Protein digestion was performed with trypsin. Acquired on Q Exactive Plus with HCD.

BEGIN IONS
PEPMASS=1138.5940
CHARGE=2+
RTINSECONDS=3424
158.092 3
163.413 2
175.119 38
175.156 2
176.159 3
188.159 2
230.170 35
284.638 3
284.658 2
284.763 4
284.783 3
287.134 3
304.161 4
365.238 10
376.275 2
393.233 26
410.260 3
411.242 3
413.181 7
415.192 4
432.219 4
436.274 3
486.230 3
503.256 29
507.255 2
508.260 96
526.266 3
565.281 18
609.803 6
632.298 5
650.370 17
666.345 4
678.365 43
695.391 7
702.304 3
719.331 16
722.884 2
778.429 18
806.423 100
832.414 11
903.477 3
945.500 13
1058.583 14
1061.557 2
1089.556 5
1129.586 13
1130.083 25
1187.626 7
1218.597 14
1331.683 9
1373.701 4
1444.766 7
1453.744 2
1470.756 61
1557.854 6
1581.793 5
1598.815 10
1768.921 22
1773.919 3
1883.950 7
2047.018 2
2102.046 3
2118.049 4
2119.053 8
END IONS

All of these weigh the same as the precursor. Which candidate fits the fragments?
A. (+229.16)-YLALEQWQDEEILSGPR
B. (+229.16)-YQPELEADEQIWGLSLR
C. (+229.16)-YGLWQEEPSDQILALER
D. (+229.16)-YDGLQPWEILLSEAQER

D ((+229.16)-YDGLQPWEILLSEAQER). Match counts for b and y ions: 5 for A, 4 for B, 5 for C and 28 for D.

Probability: 99%
Ions assigned: 158.092 [y1-NH3] | 175.119 [y1] | 230.170 [whole tag] | 287.134 [y2-NH3] | 304.161 [y2] | 365.238 [a1] | 393.233 [b1] | 413.181 [PWE internal] | 415.192 [y3-NH3] | 432.219 [y3] | 486.230 [y4-NH3] | 503.256 [y4] | 508.260 [b2] | 526.266 [PWEI internal] | 565.281 [b3] | 632.298 [y5] | 650.370 [a4] | 678.365 [b4] | 702.304 [y6-NH3] | 719.331 [y6] | 778.429 [a5] | 806.423 [b5] | 832.414 [y7] | 903.477 [b6] | 945.500 [y8] | 1058.583 [y9] | 1061.557 [a7] | 1089.556 [b7] | 1129.586 [precursor-H2O++] | 1130.083 [precursor-NH3++] | 1187.626 [y10] | 1218.597 [b8] | 1331.683 [b9] | 1373.701 [y11] | 1444.766 [b10] | 1470.756 [y12] | 1557.854 [b11] | 1581.793 [y13-NH3] | 1598.815 [y13] | 1768.921 [y15] | 1773.919 [b13] | 1883.950 [y16] | 2102.046 [b16]